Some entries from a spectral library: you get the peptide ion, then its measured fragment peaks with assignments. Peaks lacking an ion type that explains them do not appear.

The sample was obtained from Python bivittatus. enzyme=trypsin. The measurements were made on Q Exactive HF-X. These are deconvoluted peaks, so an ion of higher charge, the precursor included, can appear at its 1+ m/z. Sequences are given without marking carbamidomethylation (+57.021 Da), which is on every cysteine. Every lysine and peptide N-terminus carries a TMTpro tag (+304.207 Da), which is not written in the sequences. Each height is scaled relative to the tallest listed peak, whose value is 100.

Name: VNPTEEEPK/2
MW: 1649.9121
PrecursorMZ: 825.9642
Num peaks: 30
305.214 39 tag ion
376.288 29 a1
404.283 55 b1
451.320 12 y1
457.192 3 internal PTEE
490.331 10 a2
518.326 50 b2
548.373 100 y2
586.235 4 internal PTEEE
615.379 3 b3
624.331 11 y8++
659.404 12 y3-H2O
677.415 11 y3
688.432 2 a4
716.426 7 b4
788.445 3 y4-H2O
806.458 13 y4
845.470 13 b5
917.489 3 y5-H2O
935.499 9 y5
946.514 2 a6
974.512 20 b6
1036.548 5 y6
1075.560 5 a7
1085.542 2 b7-H2O
1103.554 31 b7
1115.596 3 y7-H2O
1133.600 28 y7
1230.614 2 y8-NH3
1247.645 13 y8
Conf.: high

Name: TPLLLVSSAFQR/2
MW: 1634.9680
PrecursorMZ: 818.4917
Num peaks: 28
120.081 13 imm(F)
157.108 1 y1-H2O
158.092 1 y1-NH3
175.119 12 y1
286.152 2 y2-NH3
303.177 1 y2
305.215 12 tag ion
378.267 7 a1
406.262 34 b1
433.219 1 y3-NH3
437.313 2 internal PLLL
536.381 1 internal PLLLV
588.406 2 a3
608.316 1 y5
616.398 6 b3
678.323 1 y6-NH3
695.346 4 y6
729.484 8 b4
794.416 5 y7
842.567 5 b5
907.501 6 y8
941.637 4 b6
1020.584 5 y9
1028.667 1 b7
1133.669 1 y10
1212.704 3 y11-H2O
1230.721 59 y11
1635.976 100 precursor
Conf.: high